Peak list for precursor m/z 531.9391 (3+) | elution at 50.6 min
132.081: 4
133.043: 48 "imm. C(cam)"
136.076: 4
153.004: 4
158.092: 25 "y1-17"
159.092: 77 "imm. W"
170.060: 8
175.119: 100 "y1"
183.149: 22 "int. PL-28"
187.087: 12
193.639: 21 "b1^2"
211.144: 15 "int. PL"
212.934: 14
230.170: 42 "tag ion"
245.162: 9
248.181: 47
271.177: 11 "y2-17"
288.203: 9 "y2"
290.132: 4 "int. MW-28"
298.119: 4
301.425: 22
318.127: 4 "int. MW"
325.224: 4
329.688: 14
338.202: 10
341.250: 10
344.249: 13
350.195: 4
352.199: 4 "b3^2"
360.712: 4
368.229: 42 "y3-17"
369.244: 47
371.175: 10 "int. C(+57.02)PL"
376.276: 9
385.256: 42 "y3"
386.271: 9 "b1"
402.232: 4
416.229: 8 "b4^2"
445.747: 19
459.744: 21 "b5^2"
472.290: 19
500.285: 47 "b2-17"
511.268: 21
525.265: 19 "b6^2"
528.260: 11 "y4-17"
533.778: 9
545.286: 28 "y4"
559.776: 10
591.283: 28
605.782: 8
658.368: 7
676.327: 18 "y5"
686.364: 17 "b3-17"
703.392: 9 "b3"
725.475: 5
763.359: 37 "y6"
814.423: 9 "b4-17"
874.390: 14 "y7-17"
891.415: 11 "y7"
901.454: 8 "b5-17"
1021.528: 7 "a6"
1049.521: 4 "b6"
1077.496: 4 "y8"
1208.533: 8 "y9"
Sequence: (+229.16)-RMWQSMC(+57.02)PLR
Estimated probability: 99%
Alternatives: none
PTMs: a TMT 6/10/11-plex tag on the N-terminus and carbamidomethylation on C7
Molecular formula: C65[13C]4H113N20[15N]O16S3
Theoretical neutral mass: 1592.7941 Da
Share of listed intensity explained: 67%
Backbone bonds with an ion: 9 of 9
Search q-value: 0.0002
Protein match: U5 small nuclear ribonucleoprotein 200 kDa helicase (Snrnp200, Q6P4T2)
Protein positions: 1121-1130
Species: Mus musculus
Residues whose order the peaks leave open: none

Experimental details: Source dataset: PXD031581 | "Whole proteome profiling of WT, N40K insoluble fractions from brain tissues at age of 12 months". Species of origin: Mus musculus. Conditions of this sample: run type: fraction series; material: hippocampus; time: 12 months of age; extract: RIPA-insoluble fraction (8 M urea, 2% SDS); tmt mix: wild type and N40K transgenic; fraction: 25. Protease: trypsin. Acquired on Q Exactive HF with HCD.